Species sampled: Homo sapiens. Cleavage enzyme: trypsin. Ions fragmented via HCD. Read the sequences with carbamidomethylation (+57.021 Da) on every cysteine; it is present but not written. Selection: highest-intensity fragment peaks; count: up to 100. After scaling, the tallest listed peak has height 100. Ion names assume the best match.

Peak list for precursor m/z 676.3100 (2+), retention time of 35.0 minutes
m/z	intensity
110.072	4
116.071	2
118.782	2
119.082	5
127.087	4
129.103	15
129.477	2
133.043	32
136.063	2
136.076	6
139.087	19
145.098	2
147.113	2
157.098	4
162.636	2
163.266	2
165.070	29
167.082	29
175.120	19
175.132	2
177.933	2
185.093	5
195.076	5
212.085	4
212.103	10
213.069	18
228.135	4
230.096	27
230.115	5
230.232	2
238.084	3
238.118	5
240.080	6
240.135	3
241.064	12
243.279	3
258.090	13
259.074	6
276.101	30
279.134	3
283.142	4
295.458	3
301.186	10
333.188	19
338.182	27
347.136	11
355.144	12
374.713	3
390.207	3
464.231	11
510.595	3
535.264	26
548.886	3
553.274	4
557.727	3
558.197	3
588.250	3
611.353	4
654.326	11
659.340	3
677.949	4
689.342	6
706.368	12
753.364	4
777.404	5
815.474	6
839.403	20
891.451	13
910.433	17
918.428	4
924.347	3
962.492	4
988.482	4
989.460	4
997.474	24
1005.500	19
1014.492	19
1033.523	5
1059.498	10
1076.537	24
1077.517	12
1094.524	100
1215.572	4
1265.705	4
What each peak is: y1 at 175.120, y3 at 390.207, y4 at 553.274, y5 at 654.326, y7 at 839.403, y8 at 910.433, y9 at 997.474, y10 at 1094.524, b2 at 258.090, b3 at 355.144, y4-18 at 535.264, b2-18 at 240.080, a1 at 133.043, a2 at 230.096, Y immonium at 136.076
Candidate sequences:
* CPPSAGQTYSQR: 99%
Formula: C55H86N18O20S | Error: +5.0 ppm | Cleavages seen: 8 of 11 | From protein: Sacsin (SACS, Q9NZJ4) | Position in protein: 4420-4431 | Species: Homo sapiens | Measured neutral mass: 1350.605 Da